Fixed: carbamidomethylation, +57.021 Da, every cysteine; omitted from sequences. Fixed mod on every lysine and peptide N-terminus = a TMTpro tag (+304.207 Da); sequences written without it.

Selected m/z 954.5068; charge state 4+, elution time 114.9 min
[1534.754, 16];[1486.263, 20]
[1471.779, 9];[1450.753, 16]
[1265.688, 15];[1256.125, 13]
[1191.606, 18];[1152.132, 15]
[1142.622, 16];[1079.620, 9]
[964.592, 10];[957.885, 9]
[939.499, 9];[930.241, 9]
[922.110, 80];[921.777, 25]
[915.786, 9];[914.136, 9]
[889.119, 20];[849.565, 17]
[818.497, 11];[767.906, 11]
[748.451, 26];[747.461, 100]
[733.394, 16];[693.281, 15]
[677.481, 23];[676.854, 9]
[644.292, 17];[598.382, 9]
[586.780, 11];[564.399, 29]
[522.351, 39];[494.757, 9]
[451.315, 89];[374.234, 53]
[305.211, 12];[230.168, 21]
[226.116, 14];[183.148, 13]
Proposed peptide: RRLS(ph)AQGQAISVVGSLSSMSPLEEEAPQAK, 35%; or RRLSAQGQAISVVGSLSSMS(ph)PLEEEAPQAK, 15%
The peaks do not settle the modification site.
Precursor neutral mass: 3813.998 Da
Ions assigned, taking the likeliest candidate:
[1534.754, 16] "b26²⁺";[1486.263, 20] "unassigned"
[1471.779, 9] "unassigned";[1450.753, 16] "unassigned"
[1265.688, 15] "unassigned";[1256.125, 13] "unassigned"
[1191.606, 18] "b20-H2O²⁺";[1152.132, 15] "unassigned"
[1142.622, 16] "unassigned";[1079.620, 9] "unassigned"
[964.592, 10] "unassigned";[957.885, 9] "unassigned"
[939.499, 9] "unassigned";[930.241, 9] "unassigned"
[922.110, 80] "unassigned";[921.777, 25] "unassigned"
[915.786, 9] "unassigned";[914.136, 9] "unassigned"
[889.119, 20] "unassigned";[849.565, 17] "unassigned"
[818.497, 11] "y5";[767.906, 11] "b11-H2O²⁺"
[748.451, 26] "unassigned";[747.461, 100] "y4"
[733.394, 16] "b10²⁺";[693.281, 15] "unassigned"
[677.481, 23] "unassigned";[676.854, 9] "b9²⁺"
[644.292, 17] "unassigned";[598.382, 9] "unassigned"
[586.780, 11] "unassigned";[564.399, 29] "unassigned"
[522.351, 39] "y2";[494.757, 9] "unassigned"
[451.315, 89] "y1";[374.234, 53] "y4²⁺"
[305.211, 12] "tag ion";[230.168, 21] "unassigned"
[226.116, 14] "internal PQ";[183.148, 13] "unassigned"

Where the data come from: The study's record names Homo sapiens and Bos taurus. Sample details: strain: Expi293; material: cell line tryptic peptides; treatment: pooled quench conditions; extract: phosphopeptide enriched (Zr IMAC); pooled channels: Tris, hydroxylamine, methylamine quench. The proteins underwent trypsin digestion. Acquisition: HCD on Orbitrap Ascend.